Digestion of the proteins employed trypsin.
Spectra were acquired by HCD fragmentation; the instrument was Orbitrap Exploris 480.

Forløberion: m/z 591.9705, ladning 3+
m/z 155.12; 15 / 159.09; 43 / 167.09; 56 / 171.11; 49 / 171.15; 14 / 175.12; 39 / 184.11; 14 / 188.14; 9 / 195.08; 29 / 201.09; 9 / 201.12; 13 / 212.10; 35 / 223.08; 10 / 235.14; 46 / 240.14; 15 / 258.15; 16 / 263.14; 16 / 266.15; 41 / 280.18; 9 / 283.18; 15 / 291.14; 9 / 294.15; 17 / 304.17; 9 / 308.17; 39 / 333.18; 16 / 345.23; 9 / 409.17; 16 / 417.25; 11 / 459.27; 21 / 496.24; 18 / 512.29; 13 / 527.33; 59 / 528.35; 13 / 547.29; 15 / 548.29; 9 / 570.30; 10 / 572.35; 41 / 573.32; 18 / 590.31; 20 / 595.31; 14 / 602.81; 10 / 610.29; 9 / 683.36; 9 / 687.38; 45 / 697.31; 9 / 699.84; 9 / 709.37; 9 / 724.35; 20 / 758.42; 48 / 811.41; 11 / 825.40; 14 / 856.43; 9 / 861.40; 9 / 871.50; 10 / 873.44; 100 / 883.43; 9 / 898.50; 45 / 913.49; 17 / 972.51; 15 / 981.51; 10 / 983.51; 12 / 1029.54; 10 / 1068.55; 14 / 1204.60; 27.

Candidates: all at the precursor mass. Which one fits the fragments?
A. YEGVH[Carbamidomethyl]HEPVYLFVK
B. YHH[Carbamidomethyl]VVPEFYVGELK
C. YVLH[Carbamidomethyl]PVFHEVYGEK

The answer is C.

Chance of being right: 90%
Matched peaks: 333.18: y3, 167.09: y3(2+), 496.24: y4, 595.31: y5, 724.35: y6, 861.40: y7, 1204.60: y10, 602.81: y10(2+), 699.84: y11(2+), 263.14: b2, 570.30: b4, 913.49: b7, 590.31: b9(2+), 258.15: y2-18, 235.14: a2, 709.37: int PVFHEV